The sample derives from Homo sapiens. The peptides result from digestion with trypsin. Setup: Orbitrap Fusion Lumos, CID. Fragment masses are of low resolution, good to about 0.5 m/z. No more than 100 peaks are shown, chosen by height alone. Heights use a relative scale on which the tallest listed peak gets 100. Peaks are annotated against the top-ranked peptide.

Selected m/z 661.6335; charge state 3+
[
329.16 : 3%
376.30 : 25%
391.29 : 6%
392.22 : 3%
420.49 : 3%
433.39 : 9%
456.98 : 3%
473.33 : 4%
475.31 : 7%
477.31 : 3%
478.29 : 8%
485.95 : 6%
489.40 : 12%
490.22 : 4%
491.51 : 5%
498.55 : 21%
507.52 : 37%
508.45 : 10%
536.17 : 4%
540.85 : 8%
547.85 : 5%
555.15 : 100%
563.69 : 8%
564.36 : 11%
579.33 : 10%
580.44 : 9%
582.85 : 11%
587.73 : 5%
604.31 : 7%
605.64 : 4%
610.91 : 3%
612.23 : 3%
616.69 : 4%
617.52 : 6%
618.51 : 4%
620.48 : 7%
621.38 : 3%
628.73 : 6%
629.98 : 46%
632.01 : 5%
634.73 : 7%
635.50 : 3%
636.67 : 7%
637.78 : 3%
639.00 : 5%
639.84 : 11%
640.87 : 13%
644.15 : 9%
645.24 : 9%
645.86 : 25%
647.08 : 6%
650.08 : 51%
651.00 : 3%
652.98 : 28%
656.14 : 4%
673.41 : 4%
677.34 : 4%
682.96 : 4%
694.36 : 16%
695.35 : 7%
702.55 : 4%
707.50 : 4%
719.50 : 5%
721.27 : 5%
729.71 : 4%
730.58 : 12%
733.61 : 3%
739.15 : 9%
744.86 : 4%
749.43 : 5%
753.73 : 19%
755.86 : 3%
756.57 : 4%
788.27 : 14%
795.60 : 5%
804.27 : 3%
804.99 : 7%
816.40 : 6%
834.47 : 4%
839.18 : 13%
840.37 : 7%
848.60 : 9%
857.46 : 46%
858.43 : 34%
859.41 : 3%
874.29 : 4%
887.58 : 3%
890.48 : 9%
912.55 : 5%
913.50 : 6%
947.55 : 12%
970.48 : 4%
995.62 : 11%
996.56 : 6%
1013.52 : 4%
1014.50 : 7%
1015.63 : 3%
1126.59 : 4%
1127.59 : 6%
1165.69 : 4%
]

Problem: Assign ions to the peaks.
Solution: 391.29 = y3, 478.29 = y4, 579.33 = y5, 694.36 = y6, 857.46 = y7, 970.48 = y8, 749.43 = b5, 912.55 = b6, 1013.52 = b7, 507.52 = b7++, 1126.59 = b8, 563.69 = b8++, 753.73 = b11++, 498.55 = b7-H2O++, 555.15 = b8-H2O++, 695.35 = y6 M+1

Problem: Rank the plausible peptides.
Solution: [TMT6plex]-EDMSGYTIYDTSTDR [99%]

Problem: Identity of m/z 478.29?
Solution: The identity of the m/z 478.29 peak is y4: the last 4 residues (STDR), charge 1+.